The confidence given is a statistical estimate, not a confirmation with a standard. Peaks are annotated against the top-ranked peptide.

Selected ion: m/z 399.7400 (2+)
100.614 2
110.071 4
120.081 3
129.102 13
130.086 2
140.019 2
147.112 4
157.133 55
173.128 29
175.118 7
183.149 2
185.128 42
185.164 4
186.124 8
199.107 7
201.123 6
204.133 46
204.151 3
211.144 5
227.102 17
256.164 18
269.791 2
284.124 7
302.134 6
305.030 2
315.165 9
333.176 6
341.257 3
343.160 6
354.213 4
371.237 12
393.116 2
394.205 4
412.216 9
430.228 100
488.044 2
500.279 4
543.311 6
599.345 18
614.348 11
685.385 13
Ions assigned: 147.112 is y1 +K; 204.133 is y2 +G; 333.176 is y3 +E; 430.228 is y4 +P; 543.311 is y5 +I; 614.348 is y6 +A; 685.385 is y7 +A; 185.128 is b2 +LA; 256.164 is b3 +A; 129.102 is y1-H2O; 130.086 is y1-NH3; 186.124 is y2-H2O; 315.165 is y3-H2O; 412.216 is y4-H2O; 157.133 is a2; 183.149 is int(IP-CO); 199.107 is int(PE-CO); 211.144 is int(IP); 227.102 is int(PE); 284.124 is int(PEG)
Match: LAAIPEGK - very strong
PTMs: none
Mass error: +0.9 ppm
Share of listed intensity explained: 75%
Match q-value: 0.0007
Protein match: Cytochrome b-c1 complex subunit Rieske, mitochondrial (DASC09_043620, A0AAV5QR28)
Protein positions: 101-108
Residues the ladder does not order: none

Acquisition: The sample was prepared from Saccharomycopsis capsularis. The sample: strain: CBS5638; material: cells; time: 3 days (vegetative growth); medium: YPD agar. Enzymatic digestion was performed using trypsin. How were the spectra acquired? On Q Exactive, using HCD.